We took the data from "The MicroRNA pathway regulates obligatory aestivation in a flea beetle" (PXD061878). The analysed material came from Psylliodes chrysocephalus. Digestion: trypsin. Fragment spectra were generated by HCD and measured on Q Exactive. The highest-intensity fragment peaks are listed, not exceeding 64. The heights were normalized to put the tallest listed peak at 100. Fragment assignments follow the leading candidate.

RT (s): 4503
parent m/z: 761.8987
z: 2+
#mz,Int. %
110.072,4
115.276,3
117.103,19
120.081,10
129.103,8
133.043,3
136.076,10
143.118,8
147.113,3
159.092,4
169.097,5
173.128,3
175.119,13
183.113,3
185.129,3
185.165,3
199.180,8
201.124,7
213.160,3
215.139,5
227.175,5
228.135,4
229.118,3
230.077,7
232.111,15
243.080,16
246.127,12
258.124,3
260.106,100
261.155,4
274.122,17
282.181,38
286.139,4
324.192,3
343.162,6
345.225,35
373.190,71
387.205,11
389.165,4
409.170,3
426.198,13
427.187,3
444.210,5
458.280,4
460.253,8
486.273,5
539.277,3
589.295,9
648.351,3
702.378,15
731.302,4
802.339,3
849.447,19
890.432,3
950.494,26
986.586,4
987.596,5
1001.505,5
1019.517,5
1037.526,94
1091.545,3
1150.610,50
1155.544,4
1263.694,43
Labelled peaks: 260.106 b2, 1037.526 y9, 373.190 b3, 1150.610 y10, 1263.694 y11, 345.225 y3, 950.494 y8, 849.447 y7, 274.122 internal-C[Carbamidomethyl]L, 232.111 a2, 702.378 y6, 175.119 y1, 246.127 internal-C[Carbamidomethyl]L-CO, 387.205 internal-C[Carbamidomethyl]LI, 120.081 imm. F, 589.295 y5, 199.180 internal-LI-CO, 460.253 y4, 201.124 internal-IS, 227.175 internal-LI, 486.273 b4, 1019.517 y9-H2O, 458.280 a4, 286.139 internal-DGL, 183.113 internal-IS-H2O, 133.043 imm. C(cam), 173.128 internal-IS-CO
Suggested sequence: VC[Carbamidomethyl]LISTFLEDGLR [very strong, 99%]
Elemental formula: C67H111N17O21S; Calculated mass: 1521.7861 Da; Precursor error: -2.1 ppm; Bonds covered: 10 of 12; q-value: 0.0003; From protein: Cargo transport protein erv29 (PSYICH_LOCUS2232, A0A9P0CET8); Protein positions: 32-44; Organism: Psylliodes chrysocephalus; Precursor neutral mass: 1521.783 Da; Stretches of unproven order: V1-C2, G11-L12